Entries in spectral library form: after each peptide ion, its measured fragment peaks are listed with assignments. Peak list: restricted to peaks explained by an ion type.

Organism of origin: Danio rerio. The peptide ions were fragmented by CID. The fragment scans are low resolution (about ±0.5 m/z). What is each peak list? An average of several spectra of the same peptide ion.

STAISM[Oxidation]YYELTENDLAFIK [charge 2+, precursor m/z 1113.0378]
407.40	43 = y3
478.40	28 = y4
820.60	69 = y7
949.60	57 = y8
950.60	31 = y8 13C
1050.60	100 = y9
1051.60	54 = y9 13C
1062.60	20 = b9
1104.00	35 = precursor-H2O++
1163.80	60 = y10
1164.80	23 = y10 13C
1175.60	30 = b10
1292.80	35 = y11
1455.80	38 = y12
1747.80	36 = b15
1800.80	19 = b16-H2O
1801.80	29 = b16-NH3
1819.00	45 = b16
2079.20	24 = b18
ID confidence: 99%

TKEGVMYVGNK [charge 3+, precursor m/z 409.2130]
230.00	23 = b2
290.60	50 = y5++
318.20	100 = y3
323.60	16 = b6++
356.20	52 = y6++
399.20	15 = b4-NH3 or y4-H2O
403.40	22 = precursor-H2O+++
417.20	65 = y4
418.20	14 = y4 13C
454.80	14 = b8++
515.40	40 = b5
516.40	13 = b5 13C
580.40	94 = y5
646.40	31 = b6
ID confidence: 99%